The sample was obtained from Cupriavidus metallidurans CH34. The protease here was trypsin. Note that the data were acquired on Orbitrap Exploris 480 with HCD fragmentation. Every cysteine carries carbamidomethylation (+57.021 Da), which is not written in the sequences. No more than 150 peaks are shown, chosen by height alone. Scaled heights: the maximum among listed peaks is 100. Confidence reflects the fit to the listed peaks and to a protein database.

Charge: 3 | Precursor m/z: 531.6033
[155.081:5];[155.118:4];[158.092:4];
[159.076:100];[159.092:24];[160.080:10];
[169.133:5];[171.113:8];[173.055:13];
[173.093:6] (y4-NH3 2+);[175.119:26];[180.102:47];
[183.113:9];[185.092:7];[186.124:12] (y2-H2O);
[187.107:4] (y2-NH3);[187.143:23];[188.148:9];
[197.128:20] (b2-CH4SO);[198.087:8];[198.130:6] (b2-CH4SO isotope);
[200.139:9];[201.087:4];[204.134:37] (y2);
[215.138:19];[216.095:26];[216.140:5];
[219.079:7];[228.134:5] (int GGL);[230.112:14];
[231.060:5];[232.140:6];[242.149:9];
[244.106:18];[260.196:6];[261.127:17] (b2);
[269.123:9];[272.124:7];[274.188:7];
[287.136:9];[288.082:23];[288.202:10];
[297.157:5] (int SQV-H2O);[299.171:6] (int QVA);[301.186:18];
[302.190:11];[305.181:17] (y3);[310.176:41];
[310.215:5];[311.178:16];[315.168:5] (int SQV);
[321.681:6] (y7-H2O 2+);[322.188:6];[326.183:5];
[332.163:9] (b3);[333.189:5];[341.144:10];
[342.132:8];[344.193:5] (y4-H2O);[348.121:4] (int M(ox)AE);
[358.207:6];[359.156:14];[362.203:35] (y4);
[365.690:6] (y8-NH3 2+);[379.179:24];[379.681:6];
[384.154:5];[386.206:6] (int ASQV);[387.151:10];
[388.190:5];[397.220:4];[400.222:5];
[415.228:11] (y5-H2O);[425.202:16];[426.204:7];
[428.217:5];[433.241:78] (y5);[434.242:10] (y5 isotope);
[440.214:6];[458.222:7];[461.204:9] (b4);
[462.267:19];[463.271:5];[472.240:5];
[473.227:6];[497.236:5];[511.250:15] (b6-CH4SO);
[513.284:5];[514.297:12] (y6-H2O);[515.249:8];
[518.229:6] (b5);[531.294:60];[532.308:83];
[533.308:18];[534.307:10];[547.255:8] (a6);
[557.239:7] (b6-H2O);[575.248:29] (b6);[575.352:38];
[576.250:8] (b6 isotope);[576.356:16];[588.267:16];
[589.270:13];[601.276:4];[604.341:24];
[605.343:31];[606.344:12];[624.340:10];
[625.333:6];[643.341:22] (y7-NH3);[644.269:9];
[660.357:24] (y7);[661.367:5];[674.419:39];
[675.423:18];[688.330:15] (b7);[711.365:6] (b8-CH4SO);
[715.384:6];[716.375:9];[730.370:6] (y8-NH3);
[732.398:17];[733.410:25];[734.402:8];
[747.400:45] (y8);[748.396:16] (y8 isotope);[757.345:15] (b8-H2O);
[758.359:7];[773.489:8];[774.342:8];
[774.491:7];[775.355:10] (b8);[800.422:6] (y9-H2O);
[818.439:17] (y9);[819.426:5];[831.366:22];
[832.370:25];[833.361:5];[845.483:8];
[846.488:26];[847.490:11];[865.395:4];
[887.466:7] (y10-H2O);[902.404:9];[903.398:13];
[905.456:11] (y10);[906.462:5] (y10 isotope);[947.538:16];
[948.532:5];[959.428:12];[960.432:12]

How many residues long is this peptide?
Peptide length = 17 residues.

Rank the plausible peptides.
LM(ox)AEGGLSASQVAGTGK
Est. probability: 99%
Likely also present: TGAGWYDYK, 2+, precursor 530.74. Ions: b2 159.076, b3 230.112, b4 287.136, y2 310.176, y3 425.202, y4 588.267, y5 774.342, y6 831.366, y7 902.404, y8 959.428